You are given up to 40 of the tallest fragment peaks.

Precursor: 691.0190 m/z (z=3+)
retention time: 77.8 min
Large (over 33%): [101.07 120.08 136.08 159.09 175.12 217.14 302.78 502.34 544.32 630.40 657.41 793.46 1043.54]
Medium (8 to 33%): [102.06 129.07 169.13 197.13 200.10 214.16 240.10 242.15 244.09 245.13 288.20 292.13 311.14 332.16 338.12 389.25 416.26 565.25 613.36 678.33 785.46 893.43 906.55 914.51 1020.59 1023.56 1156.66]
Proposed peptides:
1) LMTQDFWENLYQLTLR (confident)
Mods: none | Elemental formula: C95H143N23O27S | Calculated monoisotopic mass: 2070.0244 Da | Explained intensity: 59% | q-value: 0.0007 | Precursor neutral mass: 2070.035 Da
Marked peaks: 101.07 Q immonium; 102.06 E immonium; 120.08 F immonium; 136.08 Y immonium; 159.09 W immonium; 175.12 y1; 214.16 QL-CO internal; 217.14 a2; 242.15 QL internal; 244.09 QD internal; 245.13 b2; 288.20 y2; 292.13 YQ internal; 389.25 y3; 502.34 y4; 613.36 y5-NH3; 630.40 y5; 793.46 y6; 906.55 y7; 1020.59 y8

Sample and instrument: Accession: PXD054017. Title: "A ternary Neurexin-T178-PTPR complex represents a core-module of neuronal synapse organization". The study covers Mus musculus and Rattus norvegicus. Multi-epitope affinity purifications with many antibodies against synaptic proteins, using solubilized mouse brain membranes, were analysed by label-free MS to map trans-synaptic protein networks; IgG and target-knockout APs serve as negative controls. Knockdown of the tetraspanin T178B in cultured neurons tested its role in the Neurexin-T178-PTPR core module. The proteins had been digested by trypsin. The experiment used HCD for fragmentation.